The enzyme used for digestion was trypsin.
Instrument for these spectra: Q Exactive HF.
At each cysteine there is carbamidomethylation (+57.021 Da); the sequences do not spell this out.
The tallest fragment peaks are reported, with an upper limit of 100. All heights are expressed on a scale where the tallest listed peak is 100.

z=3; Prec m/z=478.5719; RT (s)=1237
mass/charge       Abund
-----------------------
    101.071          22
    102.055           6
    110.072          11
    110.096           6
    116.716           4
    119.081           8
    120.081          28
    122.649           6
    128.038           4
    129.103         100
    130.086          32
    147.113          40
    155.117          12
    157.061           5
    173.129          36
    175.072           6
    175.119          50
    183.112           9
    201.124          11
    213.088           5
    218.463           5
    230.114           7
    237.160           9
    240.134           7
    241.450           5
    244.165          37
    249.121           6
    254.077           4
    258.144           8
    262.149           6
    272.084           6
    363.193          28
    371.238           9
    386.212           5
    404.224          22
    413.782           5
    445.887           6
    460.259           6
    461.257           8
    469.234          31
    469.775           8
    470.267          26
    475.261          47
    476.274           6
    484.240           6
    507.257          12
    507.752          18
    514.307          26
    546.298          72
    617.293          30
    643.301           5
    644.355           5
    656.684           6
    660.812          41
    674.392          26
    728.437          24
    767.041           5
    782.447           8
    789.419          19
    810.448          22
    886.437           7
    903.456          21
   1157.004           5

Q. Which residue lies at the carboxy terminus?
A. That is arginine (R).

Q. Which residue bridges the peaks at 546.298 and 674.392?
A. They sit 128.094 apart, and that matches lysine (K) (residue mass 128.095).

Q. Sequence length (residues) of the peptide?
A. 14 amino acid residues.

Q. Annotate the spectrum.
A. 546.298 y6; 175.119 y1; 475.261 y5; 660.812 y13²⁺; 173.129 a2; 617.293 y12²⁺; 674.392 y7; 404.224 y4; 101.071 immonium Q; 903.456 y9; 789.419 y8; 507.752 y10-NH3²⁺; 507.257 y10-H2O²⁺; 201.124 b2; 183.112 b2-H2O; 230.114 internal AAS; 886.437 y9-NH3; 386.212 y4-H2O

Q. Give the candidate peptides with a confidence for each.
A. LSSDQNDKAASAAR
Conf.: 99%

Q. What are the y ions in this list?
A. y1, y4, y5, y6, y7, y8, y9, y12 and y13.